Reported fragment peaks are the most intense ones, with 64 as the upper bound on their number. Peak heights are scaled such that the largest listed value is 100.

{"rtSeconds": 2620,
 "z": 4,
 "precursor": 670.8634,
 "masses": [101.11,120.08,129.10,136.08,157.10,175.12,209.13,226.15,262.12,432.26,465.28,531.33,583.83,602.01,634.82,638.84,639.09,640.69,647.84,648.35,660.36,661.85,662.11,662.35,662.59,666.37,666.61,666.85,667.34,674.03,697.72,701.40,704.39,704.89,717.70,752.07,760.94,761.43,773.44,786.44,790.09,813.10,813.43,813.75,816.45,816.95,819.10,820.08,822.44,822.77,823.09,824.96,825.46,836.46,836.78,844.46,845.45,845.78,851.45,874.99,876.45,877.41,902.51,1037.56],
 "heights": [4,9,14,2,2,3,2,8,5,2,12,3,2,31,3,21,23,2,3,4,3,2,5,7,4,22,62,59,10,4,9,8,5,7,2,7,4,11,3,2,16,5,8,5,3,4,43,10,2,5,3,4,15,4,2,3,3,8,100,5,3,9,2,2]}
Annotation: 175.12 y1, 432.26 y4, 531.33 y5, 660.36 y6, 773.44 y7, 465.28 y8++, 701.40 y12++, 902.51 y15++, 602.01 y15+++, 674.03 y17+++, 697.72 y18+++, 752.07 y19+++, 790.09 y20+++, 819.10 y21+++, 851.45 y22+++, 638.84 y22++++, 226.15 b2, 157.10 b3++, 877.41 b8, 876.45 b15++, 844.46 y14-NH3++, 1037.56 y18-NH3++, 209.13 b2-NH3, 101.11 a1, 666.37 p-H2O++++, 666.61 p-NH3++++, 120.08 immonium F, 136.08 immonium Y, 639.09 y22++++ iso1, 666.85 p-NH3++++ iso1
Peptide candidates:
1. KPSNYATDVFRPLFDRLEVLSGR - near certain
Elemental formula: C121H190N34O35 | Monoisotopic mass: 2679.4133 Da | Order not shown by the fragments: T7-D8, V9-R11, P12-D15, L20-G22

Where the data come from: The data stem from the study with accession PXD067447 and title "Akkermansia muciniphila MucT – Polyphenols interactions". The biological material was derived from Akkermansia muciniphila ATCC BAA-835. Conditions of this sample: strain: MucT (ATCC BAA-835); material: cells; medium: basal medium; treatment: vehicle control; time: 21 h. Digestion protease: trypsin. Setup: Orbitrap Exploris 480, HCD.